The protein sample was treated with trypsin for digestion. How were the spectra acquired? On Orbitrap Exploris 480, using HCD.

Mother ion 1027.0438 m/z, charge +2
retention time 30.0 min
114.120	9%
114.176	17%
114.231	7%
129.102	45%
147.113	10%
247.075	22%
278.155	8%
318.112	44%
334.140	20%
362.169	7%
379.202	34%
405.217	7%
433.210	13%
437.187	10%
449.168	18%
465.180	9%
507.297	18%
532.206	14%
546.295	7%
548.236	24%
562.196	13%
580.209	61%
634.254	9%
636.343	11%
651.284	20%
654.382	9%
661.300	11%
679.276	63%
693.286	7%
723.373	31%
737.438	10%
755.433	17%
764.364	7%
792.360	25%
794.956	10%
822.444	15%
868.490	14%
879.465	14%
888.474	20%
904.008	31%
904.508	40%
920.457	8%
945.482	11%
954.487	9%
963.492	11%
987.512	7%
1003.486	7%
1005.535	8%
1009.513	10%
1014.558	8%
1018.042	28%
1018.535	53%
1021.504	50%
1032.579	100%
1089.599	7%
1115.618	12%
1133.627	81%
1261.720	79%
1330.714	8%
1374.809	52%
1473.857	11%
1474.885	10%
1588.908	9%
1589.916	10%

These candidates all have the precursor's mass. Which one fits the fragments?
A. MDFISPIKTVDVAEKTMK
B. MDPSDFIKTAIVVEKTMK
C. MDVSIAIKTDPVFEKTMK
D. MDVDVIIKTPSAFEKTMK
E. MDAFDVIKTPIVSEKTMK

MDAFDVIKTPIVSEKTMK, candidate E. Count of matched b and y ions: 8 for A, 8 for B, 8 for C, 8 for D and 26 for E.

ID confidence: very strong
Ions assigned: 129.102 [y1-H2O]; 147.113 [y1]; 247.075 [b2]; 278.155 [y2]; 318.112 [b3]; 334.140 [DAF internal]; 362.169 [FDV internal]; 379.202 [y3]; 433.210 [AFDV internal]; 437.187 [a4]; 449.168 [DAFD internal]; 465.180 [b4]; 507.297 [y4]; 562.196 [b5-H2O]; 580.209 [b5]; 636.343 [y5]; 651.284 [a6]; 654.382 [PIVSEK internal]; 679.276 [b6]; 723.373 [y6]; 737.438 [y13^2]; 764.364 [a7]; 792.360 [b7]; 794.956 [y14^2]; 822.444 [y7]; 868.490 [y15^2]; 879.465 [b16-H2O^2]; 888.474 [b16^2]; 904.008 [y16^2]; 904.508 [y16^2+i]; 920.457 [b8]; 945.482 [b17-NH3^2]; 1003.486 [b9-H2O]; 1018.042 [p-H2O^2]; 1018.535 [p-NH3^2]; 1021.504 [b9]; 1032.579 [y9]; 1115.618 [y10-H2O]; 1133.627 [y10]; 1261.720 [y11]; 1330.714 [b12]; 1374.809 [y12]; 1588.908 [y14]; 1589.916 [y14+i]